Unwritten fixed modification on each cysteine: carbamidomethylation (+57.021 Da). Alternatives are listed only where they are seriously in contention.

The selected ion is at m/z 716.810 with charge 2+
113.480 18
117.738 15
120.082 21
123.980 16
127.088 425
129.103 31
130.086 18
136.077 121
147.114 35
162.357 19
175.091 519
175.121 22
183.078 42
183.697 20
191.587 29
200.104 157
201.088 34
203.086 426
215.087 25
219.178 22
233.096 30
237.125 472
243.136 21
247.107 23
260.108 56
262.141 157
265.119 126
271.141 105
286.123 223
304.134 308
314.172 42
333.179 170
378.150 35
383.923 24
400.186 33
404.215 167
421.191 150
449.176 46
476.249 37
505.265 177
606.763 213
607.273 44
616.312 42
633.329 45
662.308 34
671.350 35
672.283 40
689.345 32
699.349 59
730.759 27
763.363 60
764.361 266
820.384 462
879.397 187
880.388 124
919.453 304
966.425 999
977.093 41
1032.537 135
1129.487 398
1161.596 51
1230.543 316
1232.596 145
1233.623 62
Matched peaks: 129.103 y1-H2O; 130.086 y1-NH3; 136.077 Imm-Y; 147.114 y1; 175.091 a2; 203.086 b2; 215.087 int(MT-H2O); 233.096 int(MT); 237.125 int(TY-CO); 247.107 int(TY-H2O); 260.108 int(MQ); 262.141 y2; 265.119 int(TY); 286.123 b3-H2O; 304.134 b3; 333.179 y3; 404.215 y4; 505.265 y5; 606.763 y11-H2O++; 633.329 y6; 672.283 y12-H2O++; 764.361 y7; 879.397 y8; 966.425 y9; 1129.487 y10; 1230.543 y11
Assignment: AMTYSDMQTAADK (99%)
Modified residues: none
Formula: C58H93N15O23S2
Calculated mass: 1431.6010 Da
Matched intensity: 65%
Backbone bonds with an ion: 11 of 12
Protein's organism: Homo sapiens

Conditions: Species sampled: Homo sapiens. Peptide fragmentation: HCD.